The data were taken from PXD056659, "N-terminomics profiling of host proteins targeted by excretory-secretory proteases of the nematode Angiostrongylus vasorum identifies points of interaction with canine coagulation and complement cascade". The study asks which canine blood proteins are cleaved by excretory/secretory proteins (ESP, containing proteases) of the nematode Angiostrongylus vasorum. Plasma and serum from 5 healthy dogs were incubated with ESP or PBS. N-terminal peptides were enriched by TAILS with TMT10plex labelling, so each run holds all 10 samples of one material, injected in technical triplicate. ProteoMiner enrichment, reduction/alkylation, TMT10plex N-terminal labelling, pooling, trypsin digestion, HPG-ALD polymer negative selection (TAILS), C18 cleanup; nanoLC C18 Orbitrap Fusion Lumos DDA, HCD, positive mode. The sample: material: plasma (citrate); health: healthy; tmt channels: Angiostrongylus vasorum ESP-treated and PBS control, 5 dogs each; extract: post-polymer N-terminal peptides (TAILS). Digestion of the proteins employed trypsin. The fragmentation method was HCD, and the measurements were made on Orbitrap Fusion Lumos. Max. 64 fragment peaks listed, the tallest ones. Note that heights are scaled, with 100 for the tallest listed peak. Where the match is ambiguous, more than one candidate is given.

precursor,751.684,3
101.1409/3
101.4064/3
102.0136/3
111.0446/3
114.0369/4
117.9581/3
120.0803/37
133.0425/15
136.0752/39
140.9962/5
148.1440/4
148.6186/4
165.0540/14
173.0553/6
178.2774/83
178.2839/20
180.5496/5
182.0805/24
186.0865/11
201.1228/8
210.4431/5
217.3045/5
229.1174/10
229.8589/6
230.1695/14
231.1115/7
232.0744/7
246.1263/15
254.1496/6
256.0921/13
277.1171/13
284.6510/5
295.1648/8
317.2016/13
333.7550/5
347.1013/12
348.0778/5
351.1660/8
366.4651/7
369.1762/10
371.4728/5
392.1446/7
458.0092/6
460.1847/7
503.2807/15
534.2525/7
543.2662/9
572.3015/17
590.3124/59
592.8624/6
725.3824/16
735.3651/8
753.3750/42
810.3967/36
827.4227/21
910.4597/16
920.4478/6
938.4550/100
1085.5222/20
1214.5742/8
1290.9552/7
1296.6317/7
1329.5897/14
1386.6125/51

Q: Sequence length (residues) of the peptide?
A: A total of 17 residues.

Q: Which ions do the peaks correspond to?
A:
120.0803 imm(F)
133.0425 imm(C(cam))
136.0752 imm(Y)
173.0553 internal-DG
182.0805 y1
186.0865 internal-GQ
201.1228 internal-LD-28
229.1174 internal-LD
230.1695 cleaved tag
232.0744 internal-AC(cam)
277.1171 internal-FE
295.1648 y2
317.2016 b1
347.1013 internal-DAC(cam)
392.1446 internal-FED
460.1847 internal-LDAC(cam)
503.2807 b2
572.3015 b3-18
590.3124 b3
725.3824 a4
735.3651 b4-18
753.3750 b4
810.3967 b5
910.4597 a6
920.4478 b6-18
938.4550 b6
1085.5222 b7
1214.5742 b8
1329.5897 b9
1386.6125 b10

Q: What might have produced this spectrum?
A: (tmt)-SWSYGQFEDGILDAC(cam)LY (prob. 99%)

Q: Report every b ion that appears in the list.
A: b1, b2, b3, b4, b5, b6, b7, b8, b9 and b10.

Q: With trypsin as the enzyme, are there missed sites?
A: No, none.

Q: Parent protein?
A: Coagulation factor XIII A chain (A0A8C0NAU3, Canis lupus), residues 261 to 277; number of other genes with the same peptide: 6.

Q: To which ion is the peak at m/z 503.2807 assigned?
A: The ion observed at m/z 503.2807 is b2. It represents the first 2 residues (SW), charge 1+.